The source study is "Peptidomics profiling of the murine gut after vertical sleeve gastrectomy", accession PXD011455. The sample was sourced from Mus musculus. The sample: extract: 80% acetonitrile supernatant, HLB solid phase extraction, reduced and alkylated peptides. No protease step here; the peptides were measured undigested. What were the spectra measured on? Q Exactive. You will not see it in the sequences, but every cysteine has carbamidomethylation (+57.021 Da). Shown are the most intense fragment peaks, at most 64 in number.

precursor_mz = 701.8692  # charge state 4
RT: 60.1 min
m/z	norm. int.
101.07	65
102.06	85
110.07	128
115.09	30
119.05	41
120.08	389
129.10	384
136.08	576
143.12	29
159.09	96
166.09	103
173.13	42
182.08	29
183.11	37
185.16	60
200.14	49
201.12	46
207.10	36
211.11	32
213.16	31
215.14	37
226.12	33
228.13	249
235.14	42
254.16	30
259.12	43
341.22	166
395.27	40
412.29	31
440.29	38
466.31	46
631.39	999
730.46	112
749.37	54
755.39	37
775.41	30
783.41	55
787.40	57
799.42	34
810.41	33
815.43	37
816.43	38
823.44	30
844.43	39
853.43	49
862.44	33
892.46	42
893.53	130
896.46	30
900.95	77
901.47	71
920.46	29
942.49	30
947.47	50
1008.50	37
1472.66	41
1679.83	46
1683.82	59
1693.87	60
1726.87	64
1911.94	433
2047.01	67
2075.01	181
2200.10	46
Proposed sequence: LNLVYETTDKHLSPDGQYVPRIVF
Confidence: fairly confident, 90%
PTMs: none
Formula: C129H198N32O38
Precursor error: -2.4 ppm
Explained intensity: 69%
Bonds covered: 8 of 23
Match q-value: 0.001
Protein's organism: Mus musculus
Neutral mass: 2803.448 Da
Order taken from the database: L1-N2, Y5-D15, G16-Q17, P20-V23
Annotated peaks:
101.07 imm Q
102.06 imm E
110.07 imm H
120.08 imm F
136.08 imm Y
166.09 y1+
173.13 int(LS-CO)
183.11 int(LS-H2O)
185.16 int(LV-CO)
200.14 a2+
201.12 int(LS)
211.11 b2-NH3+
213.16 int(LV)
228.13 b2+
254.16 int(PR)
341.22 b3+
412.29 a4+
440.29 b4+
466.31 int(VPRI)
631.39 y5+
730.46 y6+
815.43 b7-H2O+
893.53 y7+
947.47 b17-H2O++
1726.87 b15+
1911.94 b17+
2047.01 a18+
2075.01 b18+